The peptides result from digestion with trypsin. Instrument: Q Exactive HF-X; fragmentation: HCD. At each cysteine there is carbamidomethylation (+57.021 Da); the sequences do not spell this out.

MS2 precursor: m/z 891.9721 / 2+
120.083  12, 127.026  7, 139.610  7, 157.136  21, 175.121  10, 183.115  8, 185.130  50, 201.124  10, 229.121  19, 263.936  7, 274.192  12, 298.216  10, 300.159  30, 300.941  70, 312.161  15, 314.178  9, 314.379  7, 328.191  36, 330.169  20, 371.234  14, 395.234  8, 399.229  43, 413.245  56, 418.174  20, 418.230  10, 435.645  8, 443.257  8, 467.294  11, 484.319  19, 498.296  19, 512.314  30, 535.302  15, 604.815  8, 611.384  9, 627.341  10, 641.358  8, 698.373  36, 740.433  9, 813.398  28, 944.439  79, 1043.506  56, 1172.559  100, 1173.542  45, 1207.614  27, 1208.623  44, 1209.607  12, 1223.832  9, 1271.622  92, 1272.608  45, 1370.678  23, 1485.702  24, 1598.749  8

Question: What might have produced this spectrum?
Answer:
  LALDVVEVMDYFNVR (firm, 99%)

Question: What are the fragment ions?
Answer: imm. F 120.083 | a2 157.136 | y1 175.121 | b2 185.130 | int(LD-CO) 201.124 | int(LD) 229.121 | y2 274.192 | b3 298.216 | int(ALD) 300.159 | int(LDV) 328.191 | b4-H2O 395.234 | int(ALDV) 399.229 | b4 413.245 | a5 484.319 | b5 512.314 | y4 535.302 | b6 611.384 | y5 698.373 | b7 740.433 | y6 813.398 | y7 944.439 | y8 1043.506 | y9 1172.559 | y10 1271.622 | y11 1370.678 | y12 1485.702

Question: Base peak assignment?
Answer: mz=1172.559; ion=y9; description=the last 9 residues (EVMDYFNVR), charge 1+

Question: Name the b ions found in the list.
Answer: b2, b3, b4, b5, b6 and b7.

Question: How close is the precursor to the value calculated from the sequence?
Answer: We calculate m/z 891.9584, so the error is +15.4 ppm.

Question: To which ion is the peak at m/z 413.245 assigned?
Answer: Identity of m/z 413.245: b4 - the first 4 residues (LALD), charge 1+.